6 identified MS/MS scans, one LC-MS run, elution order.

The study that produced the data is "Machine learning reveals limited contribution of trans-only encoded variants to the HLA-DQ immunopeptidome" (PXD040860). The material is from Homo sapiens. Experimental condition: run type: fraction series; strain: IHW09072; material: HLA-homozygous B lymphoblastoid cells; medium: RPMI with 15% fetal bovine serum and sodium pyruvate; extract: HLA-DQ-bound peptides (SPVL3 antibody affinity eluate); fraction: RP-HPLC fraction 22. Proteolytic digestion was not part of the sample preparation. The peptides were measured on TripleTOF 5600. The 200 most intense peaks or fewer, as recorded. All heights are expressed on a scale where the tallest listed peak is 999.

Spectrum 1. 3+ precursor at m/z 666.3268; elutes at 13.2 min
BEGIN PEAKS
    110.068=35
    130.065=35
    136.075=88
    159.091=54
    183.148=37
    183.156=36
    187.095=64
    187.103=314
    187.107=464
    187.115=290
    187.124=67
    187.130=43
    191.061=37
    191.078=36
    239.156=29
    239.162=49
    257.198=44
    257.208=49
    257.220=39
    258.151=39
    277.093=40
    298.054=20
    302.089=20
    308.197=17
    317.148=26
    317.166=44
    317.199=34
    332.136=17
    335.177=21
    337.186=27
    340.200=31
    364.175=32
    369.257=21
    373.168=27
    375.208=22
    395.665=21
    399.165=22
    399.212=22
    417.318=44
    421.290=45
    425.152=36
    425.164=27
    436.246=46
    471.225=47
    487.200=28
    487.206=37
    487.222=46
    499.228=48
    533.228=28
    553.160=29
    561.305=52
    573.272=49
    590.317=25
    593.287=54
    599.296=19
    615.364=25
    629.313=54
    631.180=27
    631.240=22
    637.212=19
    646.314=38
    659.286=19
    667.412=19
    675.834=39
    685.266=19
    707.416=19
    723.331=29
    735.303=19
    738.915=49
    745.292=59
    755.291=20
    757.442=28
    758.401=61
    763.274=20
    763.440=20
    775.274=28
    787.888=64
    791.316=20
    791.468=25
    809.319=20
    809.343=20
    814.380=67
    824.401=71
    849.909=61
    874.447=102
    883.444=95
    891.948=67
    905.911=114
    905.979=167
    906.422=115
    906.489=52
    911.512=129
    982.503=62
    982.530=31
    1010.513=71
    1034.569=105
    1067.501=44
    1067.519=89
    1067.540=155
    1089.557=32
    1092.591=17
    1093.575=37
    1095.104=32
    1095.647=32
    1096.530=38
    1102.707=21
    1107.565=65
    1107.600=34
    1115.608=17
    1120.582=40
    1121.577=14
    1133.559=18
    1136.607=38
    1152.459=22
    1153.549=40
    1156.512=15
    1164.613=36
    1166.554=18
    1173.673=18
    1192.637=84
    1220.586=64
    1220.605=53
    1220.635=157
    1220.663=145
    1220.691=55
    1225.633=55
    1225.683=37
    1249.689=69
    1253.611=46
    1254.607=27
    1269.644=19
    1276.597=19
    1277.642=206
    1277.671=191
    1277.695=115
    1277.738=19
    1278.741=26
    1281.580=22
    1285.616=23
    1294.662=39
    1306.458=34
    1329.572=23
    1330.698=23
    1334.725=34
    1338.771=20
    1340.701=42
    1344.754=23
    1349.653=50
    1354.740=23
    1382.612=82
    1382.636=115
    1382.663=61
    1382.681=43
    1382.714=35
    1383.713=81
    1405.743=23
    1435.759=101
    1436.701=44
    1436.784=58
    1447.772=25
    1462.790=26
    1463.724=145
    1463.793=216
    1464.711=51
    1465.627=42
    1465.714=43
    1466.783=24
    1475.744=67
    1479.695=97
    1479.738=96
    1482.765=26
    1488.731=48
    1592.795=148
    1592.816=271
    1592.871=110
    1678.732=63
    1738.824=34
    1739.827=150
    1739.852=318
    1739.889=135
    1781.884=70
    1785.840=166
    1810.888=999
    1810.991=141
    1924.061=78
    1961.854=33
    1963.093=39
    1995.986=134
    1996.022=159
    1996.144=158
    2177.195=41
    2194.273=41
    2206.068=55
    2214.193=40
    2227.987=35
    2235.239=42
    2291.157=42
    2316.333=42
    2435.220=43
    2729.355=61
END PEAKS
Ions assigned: 187.107 (y2 +PA), 308.197 (b3 +LPP), 436.246 (b9++), 1034.569 (b10 +Y), 561.305 (b11++ +S), 1220.663 (b12 +V), 1277.671 (b13 +G), 1463.724 (b14 +W), 1592.795 (b15 +E), 1739.827 (b16 +M[Oxidation]), 1810.888 (b17 +A), 787.888 (b15-H2O++), 183.148 (a2), 1435.759 (a14), 590.317 (int(PAGRHA)), 136.075 (Y immonium), 159.091 (W immonium)
Call: LPPAGRHAAYSVGWEM[Oxidation]APA
Estimated confidence: 90%
Modified residues: oxidation on M16 | Elemental formula: C90H133N25O25S | Explained intensity: 22% | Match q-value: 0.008 | Order not fixed by the main ion series: L1-P3, A4-A9, P18-A19

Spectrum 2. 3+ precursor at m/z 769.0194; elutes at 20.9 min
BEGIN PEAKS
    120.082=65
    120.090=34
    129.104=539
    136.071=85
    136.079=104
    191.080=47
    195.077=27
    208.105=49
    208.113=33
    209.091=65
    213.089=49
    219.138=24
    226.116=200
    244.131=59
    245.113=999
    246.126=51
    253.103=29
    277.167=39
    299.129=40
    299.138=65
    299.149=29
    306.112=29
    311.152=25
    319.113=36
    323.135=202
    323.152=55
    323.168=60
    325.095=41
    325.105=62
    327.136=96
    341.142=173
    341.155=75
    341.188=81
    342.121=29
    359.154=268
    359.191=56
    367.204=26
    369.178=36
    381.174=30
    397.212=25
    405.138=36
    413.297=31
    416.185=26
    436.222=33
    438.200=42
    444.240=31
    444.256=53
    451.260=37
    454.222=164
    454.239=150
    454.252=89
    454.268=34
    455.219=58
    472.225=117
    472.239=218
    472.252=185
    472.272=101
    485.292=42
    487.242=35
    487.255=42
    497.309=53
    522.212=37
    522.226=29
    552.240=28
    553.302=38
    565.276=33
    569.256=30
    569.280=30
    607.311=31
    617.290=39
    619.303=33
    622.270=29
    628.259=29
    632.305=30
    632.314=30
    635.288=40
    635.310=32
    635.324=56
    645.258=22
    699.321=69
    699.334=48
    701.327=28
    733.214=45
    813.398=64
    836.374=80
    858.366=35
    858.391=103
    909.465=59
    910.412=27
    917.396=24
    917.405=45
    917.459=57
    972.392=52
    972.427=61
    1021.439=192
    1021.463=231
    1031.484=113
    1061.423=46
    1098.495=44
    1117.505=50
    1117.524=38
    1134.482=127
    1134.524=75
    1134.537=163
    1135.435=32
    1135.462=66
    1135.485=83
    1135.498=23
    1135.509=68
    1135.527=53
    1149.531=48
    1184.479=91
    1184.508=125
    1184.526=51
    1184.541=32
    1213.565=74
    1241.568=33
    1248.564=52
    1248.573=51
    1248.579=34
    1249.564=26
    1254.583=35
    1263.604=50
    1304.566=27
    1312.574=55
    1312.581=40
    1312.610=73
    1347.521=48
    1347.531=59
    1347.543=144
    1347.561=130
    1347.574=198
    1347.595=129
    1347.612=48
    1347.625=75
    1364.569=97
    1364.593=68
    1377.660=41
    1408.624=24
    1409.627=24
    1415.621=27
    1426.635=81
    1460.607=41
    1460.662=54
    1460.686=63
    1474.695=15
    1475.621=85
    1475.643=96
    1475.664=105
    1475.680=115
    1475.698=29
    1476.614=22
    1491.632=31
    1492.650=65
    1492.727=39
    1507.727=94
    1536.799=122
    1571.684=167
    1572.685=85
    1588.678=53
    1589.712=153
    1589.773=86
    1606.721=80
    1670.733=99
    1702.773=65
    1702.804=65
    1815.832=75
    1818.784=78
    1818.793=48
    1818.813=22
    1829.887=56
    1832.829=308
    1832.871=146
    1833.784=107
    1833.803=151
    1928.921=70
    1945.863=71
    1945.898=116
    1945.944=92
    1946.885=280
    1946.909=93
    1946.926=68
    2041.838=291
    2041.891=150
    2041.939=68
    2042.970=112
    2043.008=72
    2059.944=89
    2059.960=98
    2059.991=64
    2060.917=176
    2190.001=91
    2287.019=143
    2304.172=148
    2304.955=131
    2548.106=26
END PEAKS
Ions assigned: 245.113 (y2 +PE), 487.255 (y4 +KN), 244.131 (y4++), 699.321 (y6 +PD), 1670.733 (y13), 1833.803 (y14 +Y), 917.405 (y14++), 2190.001 (y17 +DKI), 359.154 (b3 +DDK), 472.239 (b4 +I), 635.310 (b5 +Y), 1248.579 (b9), 1377.660 (b10 +E), 1492.650 (b11 +D), 1606.721 (b12 +N), 1818.784 (b14 +PD), 1946.885 (b15 +K), 2060.917 (b16 +N), 341.142 (b3-H2O), 454.222 (b4-H2O), 455.219 (b4-NH3), 617.290 (b5-H2O), 1475.643 (b11-NH3), 1588.678 (b12-H2O), 1589.712 (b12-NH3), 444.240 (a4), 120.082 (F immonium)
Call: DDKIYYFFREDNPDKNPE
Estimated confidence: 99%
Modified residues: none | Elemental formula: C104H145N25O35 | Explained intensity: 23% | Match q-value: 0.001 | Order not fixed by the main ion series: D2-K3, Y6-R9, P13-D14, P17-E18

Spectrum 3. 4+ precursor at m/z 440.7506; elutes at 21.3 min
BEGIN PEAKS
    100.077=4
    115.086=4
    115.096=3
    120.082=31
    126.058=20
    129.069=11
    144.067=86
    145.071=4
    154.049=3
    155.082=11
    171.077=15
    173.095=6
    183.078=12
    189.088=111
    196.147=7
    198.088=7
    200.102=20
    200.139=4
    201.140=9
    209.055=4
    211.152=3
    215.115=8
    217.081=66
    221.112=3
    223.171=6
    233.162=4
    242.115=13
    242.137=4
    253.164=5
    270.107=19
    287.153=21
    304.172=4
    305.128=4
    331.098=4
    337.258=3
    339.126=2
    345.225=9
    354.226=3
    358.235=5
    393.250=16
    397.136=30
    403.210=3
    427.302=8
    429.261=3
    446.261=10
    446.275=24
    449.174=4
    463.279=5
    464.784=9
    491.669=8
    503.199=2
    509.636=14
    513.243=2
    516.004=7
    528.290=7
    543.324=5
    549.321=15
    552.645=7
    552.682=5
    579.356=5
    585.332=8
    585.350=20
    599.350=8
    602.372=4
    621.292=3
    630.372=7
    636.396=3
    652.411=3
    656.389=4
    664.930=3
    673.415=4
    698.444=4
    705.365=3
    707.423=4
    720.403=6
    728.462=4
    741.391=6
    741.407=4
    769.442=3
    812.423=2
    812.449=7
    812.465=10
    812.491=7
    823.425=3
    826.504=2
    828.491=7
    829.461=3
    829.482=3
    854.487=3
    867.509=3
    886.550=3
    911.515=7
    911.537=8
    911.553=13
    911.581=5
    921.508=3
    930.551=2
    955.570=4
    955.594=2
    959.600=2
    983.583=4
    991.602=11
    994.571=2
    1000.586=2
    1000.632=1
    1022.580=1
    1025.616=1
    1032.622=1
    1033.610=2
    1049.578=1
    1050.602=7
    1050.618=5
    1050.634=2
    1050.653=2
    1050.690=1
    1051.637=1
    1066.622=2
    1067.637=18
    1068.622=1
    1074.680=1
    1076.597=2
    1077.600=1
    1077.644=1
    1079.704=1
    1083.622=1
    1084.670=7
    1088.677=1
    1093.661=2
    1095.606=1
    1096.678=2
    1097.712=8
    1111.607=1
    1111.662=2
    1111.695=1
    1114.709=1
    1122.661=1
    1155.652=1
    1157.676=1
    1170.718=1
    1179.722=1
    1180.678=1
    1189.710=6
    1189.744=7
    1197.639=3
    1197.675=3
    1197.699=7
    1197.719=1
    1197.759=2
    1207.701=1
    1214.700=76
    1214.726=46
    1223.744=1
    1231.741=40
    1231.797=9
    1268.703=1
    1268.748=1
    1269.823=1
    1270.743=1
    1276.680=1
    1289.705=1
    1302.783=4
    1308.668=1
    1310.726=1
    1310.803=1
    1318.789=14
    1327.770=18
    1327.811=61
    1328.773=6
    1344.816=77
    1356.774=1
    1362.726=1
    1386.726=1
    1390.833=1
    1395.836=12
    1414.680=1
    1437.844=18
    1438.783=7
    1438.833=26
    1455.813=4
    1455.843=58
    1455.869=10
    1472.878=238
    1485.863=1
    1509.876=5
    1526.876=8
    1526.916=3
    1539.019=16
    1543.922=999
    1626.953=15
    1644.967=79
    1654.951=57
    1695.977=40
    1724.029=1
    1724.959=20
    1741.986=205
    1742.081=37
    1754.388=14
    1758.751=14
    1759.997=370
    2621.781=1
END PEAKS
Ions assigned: 345.225 (y3 +LRG), 446.275 (y4 +T), 602.372 (y5 +R), 358.235 (y6++ +L), 464.784 (y8++ +VN), 1084.670 (y9 +R), 1231.741 (y10 +F), 1344.816 (y11 +I), 1472.878 (y12 +Q), 1543.922 (y13 +A), 1644.967 (y14 +T), 217.081 (b2 +DT), 215.115 (y2-NH3), 585.350 (y5-NH3), 698.444 (y6-NH3), 812.465 (y7-NH3), 911.553 (y8-NH3), 1067.637 (y9-NH3), 1214.700 (y10-NH3), 1327.811 (y11-NH3), 1455.843 (y12-NH3), 1526.876 (y13-NH3), 1626.953 (y14-H2O), 270.107 (b3-H2O), 189.088 (a2), 1759.997 (precursor), 200.102 (int(AQ)), 120.082 (F immonium)
Call: DTAQIFRVNLRTLRG
Estimated confidence: 90%
Modified residues: none | Elemental formula: C76H130N26O22 | Explained intensity: 65% | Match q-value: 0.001 | Order not fixed by the main ion series: V8-N9, L13-G15

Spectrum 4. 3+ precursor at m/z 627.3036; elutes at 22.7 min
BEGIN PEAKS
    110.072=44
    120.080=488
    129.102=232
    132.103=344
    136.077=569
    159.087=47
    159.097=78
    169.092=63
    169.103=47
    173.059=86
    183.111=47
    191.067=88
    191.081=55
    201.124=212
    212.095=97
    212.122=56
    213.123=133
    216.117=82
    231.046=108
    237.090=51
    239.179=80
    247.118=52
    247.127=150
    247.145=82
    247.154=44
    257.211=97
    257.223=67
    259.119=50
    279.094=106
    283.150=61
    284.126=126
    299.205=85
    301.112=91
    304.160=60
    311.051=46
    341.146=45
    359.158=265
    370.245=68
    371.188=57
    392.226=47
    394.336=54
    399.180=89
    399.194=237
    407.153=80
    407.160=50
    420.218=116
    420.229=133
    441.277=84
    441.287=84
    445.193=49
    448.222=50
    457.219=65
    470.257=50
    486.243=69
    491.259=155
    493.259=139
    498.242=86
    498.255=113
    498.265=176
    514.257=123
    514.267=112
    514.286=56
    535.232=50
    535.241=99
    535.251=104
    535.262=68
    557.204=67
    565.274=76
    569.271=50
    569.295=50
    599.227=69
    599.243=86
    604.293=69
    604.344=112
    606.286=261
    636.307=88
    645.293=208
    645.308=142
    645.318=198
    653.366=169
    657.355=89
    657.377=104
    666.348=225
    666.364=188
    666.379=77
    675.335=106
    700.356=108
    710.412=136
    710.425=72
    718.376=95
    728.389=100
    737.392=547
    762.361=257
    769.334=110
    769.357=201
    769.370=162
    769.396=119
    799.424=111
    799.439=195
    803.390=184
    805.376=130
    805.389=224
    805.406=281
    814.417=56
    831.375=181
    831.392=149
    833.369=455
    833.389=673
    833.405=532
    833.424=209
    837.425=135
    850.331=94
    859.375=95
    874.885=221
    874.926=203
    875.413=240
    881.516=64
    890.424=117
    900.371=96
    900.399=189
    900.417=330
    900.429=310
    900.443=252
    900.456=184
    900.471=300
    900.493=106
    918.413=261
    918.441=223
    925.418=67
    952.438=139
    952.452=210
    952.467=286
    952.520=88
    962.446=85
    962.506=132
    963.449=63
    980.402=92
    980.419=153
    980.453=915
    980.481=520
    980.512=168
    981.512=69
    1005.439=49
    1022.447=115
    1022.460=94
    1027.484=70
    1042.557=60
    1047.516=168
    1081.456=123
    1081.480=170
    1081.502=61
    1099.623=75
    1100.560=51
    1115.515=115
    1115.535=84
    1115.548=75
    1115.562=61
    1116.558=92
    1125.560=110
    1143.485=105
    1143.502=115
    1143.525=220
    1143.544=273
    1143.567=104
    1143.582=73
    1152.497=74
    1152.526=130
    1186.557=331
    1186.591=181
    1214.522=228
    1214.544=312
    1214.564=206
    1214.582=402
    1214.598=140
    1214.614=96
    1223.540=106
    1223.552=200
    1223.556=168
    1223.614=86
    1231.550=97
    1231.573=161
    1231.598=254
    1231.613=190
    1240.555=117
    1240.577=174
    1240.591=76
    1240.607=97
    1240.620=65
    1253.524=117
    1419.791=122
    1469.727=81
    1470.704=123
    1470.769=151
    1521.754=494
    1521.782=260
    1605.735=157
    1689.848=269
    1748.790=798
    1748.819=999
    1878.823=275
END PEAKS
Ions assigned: 191.067 (y2 +DG), 359.158 (y4 +PA), 657.355 (y7 +KVA), 728.389 (y8 +A), 799.424 (y9 +A), 962.506 (y10 +Y), 514.257 (b4), 645.308 (b5 +M), 831.375 (b6 +W), 918.413 (b7 +S), 1081.480 (b8 +Y), 1152.526 (b9 +A), 1223.552 (b10 +A), 1521.754 (b13 +KVA), 1689.848 (b15 +PA), 173.059 (y2-H2O), 341.146 (y4-H2O), 900.399 (b7-H2O), 803.390 (a6), 890.424 (a7), 136.077 (Y immonium)
Call: DRIEMWSYAAKVAPADG
Estimated confidence: 90%
Modified residues: none | Elemental formula: C83H126N22O26S | Explained intensity: 13% | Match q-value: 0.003 | Order not fixed by the main ion series: D1-E4, K11-A13, P14-A15, D16-G17

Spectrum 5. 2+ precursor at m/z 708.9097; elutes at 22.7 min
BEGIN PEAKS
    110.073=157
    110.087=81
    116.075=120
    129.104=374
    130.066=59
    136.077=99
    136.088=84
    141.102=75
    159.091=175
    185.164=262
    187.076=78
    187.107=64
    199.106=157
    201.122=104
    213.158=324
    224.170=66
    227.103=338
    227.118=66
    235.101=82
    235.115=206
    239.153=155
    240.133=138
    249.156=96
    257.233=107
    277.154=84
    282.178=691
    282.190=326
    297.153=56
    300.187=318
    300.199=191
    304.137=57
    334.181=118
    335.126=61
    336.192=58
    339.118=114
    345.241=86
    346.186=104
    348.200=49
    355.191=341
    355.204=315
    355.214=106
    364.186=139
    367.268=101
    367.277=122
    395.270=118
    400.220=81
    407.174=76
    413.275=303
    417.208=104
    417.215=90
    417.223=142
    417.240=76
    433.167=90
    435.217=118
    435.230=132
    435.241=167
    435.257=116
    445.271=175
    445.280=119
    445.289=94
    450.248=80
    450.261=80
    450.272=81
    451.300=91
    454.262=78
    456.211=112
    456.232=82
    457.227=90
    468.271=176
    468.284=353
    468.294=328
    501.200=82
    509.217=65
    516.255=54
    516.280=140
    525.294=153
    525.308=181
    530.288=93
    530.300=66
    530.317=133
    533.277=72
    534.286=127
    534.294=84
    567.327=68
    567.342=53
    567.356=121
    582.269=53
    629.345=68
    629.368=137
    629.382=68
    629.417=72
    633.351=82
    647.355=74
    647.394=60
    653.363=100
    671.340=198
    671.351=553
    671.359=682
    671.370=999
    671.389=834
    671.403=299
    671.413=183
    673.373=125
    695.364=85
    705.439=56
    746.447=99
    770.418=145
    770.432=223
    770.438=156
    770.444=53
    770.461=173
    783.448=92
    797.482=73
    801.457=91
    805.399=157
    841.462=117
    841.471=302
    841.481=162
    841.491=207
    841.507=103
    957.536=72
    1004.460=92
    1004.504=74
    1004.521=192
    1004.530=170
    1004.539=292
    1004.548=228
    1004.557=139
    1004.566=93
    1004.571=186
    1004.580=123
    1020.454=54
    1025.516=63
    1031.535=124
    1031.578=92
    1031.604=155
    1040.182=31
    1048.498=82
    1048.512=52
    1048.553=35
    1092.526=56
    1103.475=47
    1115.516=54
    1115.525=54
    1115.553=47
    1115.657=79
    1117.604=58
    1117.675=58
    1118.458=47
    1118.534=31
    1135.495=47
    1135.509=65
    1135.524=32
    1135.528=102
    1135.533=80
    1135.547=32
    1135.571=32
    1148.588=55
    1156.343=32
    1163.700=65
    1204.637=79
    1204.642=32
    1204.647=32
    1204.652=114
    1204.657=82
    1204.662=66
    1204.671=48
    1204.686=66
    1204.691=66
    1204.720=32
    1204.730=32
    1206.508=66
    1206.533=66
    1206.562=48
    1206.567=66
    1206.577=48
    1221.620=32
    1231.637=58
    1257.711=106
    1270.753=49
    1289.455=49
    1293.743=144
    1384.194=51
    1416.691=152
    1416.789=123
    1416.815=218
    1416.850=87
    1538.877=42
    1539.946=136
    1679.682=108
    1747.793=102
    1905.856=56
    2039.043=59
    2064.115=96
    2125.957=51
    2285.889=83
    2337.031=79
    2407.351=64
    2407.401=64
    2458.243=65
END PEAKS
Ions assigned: 445.280 (y4), 671.370 (y6 +PE), 336.192 (y6++), 770.438 (y7 +V), 841.481 (y8 +A), 1004.539 (y9 +Y), 1117.604 (y10 +I), 1204.652 (y11 +S), 213.158 (b2 +LV), 300.187 (b3 +S), 413.275 (b4 +I), 746.447 (b7 +YAV), 1270.753 (b12), 653.363 (y6-H2O), 282.178 (b3-H2O), 395.270 (b4-H2O), 629.368 (b6-H2O), 185.164 (a2), 1416.815 (precursor), 364.186 (int(SIY)), 454.262 (int(VPEK)), 468.284 (int(PEKI)), 136.077 (Y immonium)
Call: LVSIYAVPEKIGQ
Estimated confidence: 99%
Modified residues: none | Elemental formula: C66H109N15O19 | Explained intensity: 21% | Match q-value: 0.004 | Order not fixed by the main ion series: L1-V2, P8-E9, K10-G12

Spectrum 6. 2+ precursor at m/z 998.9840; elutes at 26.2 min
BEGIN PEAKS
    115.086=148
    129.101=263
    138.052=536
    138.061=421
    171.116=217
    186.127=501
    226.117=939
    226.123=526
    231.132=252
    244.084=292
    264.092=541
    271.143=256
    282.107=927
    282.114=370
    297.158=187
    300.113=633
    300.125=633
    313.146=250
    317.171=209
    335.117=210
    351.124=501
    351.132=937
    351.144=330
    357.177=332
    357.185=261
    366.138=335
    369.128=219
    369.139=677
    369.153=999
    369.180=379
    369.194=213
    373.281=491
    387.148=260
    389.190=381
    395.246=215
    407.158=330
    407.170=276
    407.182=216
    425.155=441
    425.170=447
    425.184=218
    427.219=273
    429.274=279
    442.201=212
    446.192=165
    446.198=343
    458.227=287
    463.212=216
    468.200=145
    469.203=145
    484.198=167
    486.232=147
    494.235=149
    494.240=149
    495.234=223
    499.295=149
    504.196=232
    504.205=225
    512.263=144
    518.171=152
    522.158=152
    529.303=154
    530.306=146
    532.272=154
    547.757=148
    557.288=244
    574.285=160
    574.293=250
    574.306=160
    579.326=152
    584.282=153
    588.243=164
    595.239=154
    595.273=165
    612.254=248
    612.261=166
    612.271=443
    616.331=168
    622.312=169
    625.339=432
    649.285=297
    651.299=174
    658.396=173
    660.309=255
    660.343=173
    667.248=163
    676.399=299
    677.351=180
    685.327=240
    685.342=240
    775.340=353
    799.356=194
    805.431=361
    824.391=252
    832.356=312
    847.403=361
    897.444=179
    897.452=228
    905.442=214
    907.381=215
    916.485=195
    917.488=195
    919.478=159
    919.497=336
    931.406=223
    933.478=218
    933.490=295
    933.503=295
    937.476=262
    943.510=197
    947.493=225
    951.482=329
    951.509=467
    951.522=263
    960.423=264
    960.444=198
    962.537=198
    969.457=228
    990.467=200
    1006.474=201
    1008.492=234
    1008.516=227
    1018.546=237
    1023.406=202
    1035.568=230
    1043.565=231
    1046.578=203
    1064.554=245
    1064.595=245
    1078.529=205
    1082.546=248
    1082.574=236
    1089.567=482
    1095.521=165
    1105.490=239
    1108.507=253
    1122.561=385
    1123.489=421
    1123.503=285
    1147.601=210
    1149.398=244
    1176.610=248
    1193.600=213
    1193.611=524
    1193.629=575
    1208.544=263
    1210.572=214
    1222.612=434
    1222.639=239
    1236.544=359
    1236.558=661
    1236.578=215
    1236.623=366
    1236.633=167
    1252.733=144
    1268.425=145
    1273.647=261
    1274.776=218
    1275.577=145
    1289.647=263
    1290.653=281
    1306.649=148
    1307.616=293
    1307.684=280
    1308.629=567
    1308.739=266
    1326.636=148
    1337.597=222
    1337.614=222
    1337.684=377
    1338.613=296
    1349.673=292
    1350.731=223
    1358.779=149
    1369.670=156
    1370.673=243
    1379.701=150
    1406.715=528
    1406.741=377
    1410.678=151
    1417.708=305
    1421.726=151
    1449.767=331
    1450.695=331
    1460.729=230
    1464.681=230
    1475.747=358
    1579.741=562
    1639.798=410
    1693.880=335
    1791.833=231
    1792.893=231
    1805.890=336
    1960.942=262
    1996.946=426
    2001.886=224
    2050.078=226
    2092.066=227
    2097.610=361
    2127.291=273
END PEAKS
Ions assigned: 660.309 (y6), 1222.612 (y11), 300.125 (b3 +DPS), 387.148 (b4 +S), 484.198 (b5 +P), 612.254 (b6 +Q), 775.340 (b7 +Y), 832.356 (b8 +G), 960.423 (b9 +K), 1123.503 (b10 +Y), 1236.578 (b11 +L), 1337.614 (b12 +T), 1450.695 (b13 +L), 1579.741 (b14 +E), 847.403 (b15++ +N), 1147.601 (y10-H2O), 574.293 (y10-H2O++), 282.107 (b3-H2O), 369.139 (b4-H2O), 595.239 (b6-NH3), 1105.490 (b10-H2O), 990.467 (precursor-NH3++), 1338.613 (b12 iso1)
Call: DPSSPQYGKYLTLENVAD
Estimated confidence: 99%
Modified residues: none | Elemental formula: C88H133N21O32 | Explained intensity: 14% | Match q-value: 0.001 | Order not fixed by the main ion series: D1-S3, V16-D18